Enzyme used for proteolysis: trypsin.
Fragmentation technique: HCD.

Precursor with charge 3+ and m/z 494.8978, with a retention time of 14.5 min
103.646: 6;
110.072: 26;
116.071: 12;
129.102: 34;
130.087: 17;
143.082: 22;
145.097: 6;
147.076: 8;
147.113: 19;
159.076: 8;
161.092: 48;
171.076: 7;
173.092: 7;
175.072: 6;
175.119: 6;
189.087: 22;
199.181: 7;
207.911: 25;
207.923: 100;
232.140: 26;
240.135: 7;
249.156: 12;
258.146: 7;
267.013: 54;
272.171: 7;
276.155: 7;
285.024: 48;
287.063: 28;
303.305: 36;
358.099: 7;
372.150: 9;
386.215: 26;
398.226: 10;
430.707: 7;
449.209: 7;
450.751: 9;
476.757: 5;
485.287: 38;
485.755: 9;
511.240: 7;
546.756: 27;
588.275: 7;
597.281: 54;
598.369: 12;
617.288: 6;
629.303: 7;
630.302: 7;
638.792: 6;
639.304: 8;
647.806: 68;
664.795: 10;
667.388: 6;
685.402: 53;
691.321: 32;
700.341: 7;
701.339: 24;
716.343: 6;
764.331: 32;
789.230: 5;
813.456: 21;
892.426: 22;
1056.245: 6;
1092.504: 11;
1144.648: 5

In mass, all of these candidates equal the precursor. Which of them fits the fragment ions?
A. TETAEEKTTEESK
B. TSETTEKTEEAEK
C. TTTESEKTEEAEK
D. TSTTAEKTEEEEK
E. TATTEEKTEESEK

Answer D: TSTTAEKTEEEEK. b and y ions that find a matching peak: 2 for A, 5 for B, 3 for C, 11 for D and 4 for E.

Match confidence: 0.99
Fragment annotation:
y_11++	647.806
y_10++	597.281
a_2	161.092
y_1-H2O	129.102
y_6	764.331
y_12++	691.321
y_9++	546.756
b_2	189.087
y_7	892.426
y_1	147.113
y_1-NH3	130.087
y_9	1092.504
y_8++	511.240
y_2-H2O	258.146
y_2	276.155
b_2-H2O	171.076
y_10-H2O++	588.275